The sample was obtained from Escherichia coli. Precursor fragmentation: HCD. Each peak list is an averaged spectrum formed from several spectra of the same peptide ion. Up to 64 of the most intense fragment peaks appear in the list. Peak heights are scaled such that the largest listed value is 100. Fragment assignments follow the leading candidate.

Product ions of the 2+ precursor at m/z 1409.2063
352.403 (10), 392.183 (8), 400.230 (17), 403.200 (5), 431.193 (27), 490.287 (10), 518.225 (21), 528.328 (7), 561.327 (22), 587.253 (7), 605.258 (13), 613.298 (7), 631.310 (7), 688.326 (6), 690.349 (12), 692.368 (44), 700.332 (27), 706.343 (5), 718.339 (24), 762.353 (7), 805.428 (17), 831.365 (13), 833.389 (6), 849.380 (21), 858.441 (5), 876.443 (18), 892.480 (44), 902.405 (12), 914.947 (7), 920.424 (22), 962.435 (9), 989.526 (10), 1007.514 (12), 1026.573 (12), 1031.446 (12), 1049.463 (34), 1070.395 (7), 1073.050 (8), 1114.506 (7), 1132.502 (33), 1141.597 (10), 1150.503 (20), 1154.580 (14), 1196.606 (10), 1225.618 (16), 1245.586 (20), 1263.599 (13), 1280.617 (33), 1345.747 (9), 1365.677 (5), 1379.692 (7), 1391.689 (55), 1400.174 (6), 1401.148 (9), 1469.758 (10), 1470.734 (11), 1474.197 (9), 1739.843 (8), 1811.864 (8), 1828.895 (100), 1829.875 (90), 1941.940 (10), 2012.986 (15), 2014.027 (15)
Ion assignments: y3 +PQR 400.230, y4 +K 528.328, y8 1026.573, y9 +D 1141.597, y12 +NVD 1469.758, y15 +PFD 1828.895, y15++ 914.947, y16 +I 1941.940, y17 +A 2012.986, b3 +LYD 392.183, b6 +VSQ 706.343, b7 +V 805.428, b8 +A 876.443, b9 +I 989.526, y15-NH3 1811.864, b6-H2O 688.326, b8-H2O 858.441, precursor-H2O++ 1400.174, y15 M+1 1829.875
Leading candidate: LYDVSQVAIPFDNVDDEQIQKPQR
Match probability: 90%
Molecular formula: C124H193N33O42
Monoisotopic mass: 2816.3981 Da
Protein's organism: Escherichia coli